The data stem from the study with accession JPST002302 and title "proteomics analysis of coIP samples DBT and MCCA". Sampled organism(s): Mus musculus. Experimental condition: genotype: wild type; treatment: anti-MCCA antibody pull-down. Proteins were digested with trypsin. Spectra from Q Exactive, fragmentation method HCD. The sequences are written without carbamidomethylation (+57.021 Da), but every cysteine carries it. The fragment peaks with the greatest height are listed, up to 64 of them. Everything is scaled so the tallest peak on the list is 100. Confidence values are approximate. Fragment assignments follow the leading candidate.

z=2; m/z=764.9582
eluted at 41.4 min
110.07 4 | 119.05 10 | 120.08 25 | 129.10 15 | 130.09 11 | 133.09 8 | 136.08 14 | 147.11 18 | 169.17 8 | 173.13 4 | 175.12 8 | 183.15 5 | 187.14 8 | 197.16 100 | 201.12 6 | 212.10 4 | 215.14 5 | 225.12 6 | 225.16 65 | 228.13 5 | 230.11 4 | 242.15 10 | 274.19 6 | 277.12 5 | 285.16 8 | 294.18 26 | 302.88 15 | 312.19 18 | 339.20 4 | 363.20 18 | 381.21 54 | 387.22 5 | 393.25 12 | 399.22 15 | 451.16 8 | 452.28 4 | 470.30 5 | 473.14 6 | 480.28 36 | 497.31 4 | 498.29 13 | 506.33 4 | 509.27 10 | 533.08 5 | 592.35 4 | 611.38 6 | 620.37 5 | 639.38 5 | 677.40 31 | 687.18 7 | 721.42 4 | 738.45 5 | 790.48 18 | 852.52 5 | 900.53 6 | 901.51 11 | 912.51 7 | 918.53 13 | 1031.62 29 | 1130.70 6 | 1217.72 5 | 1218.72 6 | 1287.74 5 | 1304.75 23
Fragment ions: 147.11 y(1) +K, 294.18 y(2) +F, 393.25 y(3) +V, 506.33 y(4) +I, 620.37 y(5) +N, 677.40 y(6) +G, 790.48 y(7) +L, 918.53 y(8) +Q, 1031.62 y(9) +L, 1130.70 y(10) +V, 1217.72 y(11) +S, 1304.75 y(12) +S, 225.16 b(2) +(+26)-VV, 312.19 b(3) +S, 399.22 b(4) +S, 498.29 b(5) +V, 611.38 b(6) +L, 852.52 b(8) +QL, 129.10 y(1)-18, 130.09 y(1)-17, 901.51 y(8)-17, 381.21 b(4)-18, 480.28 b(5)-18, 721.42 b(7)-18, 197.16 a(2), 470.30 a(5), 228.13 int(NI), 242.15 int(LQ), 285.16 int(LGN), 387.22 int(SSVL), 120.08 imm F, 1218.72 y(11) isotope
Rank 1: (+26)-VVSSVLQLGNIVFK
P(correct): 0.90
Modified residues: an acetaldehyde adduct on the N-terminus; Calculated mass: 1527.9025 Da; Error: -0.4 ppm; Explained intensity: 74%; Backbone bonds with an ion: 12 of 13; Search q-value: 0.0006